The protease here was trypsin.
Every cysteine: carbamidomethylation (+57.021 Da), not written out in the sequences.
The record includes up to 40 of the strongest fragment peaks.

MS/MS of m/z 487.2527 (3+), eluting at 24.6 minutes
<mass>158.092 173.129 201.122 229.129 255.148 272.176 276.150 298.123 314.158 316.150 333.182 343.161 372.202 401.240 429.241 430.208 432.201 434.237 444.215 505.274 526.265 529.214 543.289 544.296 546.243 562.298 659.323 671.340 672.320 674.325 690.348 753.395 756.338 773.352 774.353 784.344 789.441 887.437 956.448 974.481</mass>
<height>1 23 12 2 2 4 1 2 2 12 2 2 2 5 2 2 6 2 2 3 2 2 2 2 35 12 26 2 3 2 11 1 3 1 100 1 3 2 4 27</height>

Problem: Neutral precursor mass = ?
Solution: 1458.736 Da, from (m/z − 1.00728) × 3.

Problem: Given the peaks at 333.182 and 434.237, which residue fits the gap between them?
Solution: The spacing comes out at 101.055. That corresponds to threonine (T), residue mass 101.048.

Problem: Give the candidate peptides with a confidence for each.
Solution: LATDAAQVQGATGTR
Estimated confidence: 99%

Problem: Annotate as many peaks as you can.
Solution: 158.092 y1-NH3, 316.150 y3-NH3, 333.182 y3, 434.237 y4, 505.274 y5, 543.289 b6, 544.296 y6-H2O, 562.298 y6, 671.340 b7, 672.320 y7-H2O, 690.348 y7, 753.395 b8-NH3, 789.441 y8

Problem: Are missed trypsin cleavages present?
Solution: It has none.

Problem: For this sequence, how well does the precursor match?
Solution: Calculated m/z: 487.2548; error: -4.4 ppm.